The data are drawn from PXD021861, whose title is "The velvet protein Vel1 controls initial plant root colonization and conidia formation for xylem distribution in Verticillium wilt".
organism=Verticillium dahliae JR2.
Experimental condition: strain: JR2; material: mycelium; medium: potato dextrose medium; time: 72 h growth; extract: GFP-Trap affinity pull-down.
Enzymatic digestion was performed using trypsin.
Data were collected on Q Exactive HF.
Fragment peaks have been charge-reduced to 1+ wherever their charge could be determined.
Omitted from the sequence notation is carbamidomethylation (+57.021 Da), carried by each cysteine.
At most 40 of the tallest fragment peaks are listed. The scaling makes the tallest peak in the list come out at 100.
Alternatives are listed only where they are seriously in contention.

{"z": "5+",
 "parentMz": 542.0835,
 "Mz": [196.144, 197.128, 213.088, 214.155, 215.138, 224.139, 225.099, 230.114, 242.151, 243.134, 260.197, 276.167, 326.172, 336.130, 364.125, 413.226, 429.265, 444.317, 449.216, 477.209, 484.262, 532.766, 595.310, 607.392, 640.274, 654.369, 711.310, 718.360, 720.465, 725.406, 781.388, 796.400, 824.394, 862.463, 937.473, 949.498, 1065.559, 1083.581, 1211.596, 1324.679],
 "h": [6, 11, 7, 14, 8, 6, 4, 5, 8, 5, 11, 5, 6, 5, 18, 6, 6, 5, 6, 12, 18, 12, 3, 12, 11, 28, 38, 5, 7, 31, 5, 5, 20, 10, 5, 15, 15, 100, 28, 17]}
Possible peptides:
#1 QLIEESKPDLTQIFDSHAGIAHTR (90%)
Modifications: none; Bond coverage: 11 of 23; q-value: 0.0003; From protein: glutamine--fructose-6-phosphate transaminase (isomerizing) (BJF96_g2145, A0A2J8DGY3); Protein positions: 64-87; Order not shown by the fragments: Q1-L2, I3-Q12, G19-I20, T23-R24
Peaks accounted for: a2 = 214.155; b2-H2O = 224.139; b2 = 242.151; y2 = 276.167; int. PDL = 326.172; y3 = 413.226; y4 = 484.262; y10++ = 532.766; b5-H2O = 595.310; y6 = 654.369; y13-NH3++ = 718.360; y7 = 725.406; y8 = 862.463; y9 = 949.498; y11 = 1211.596; y12 = 1324.679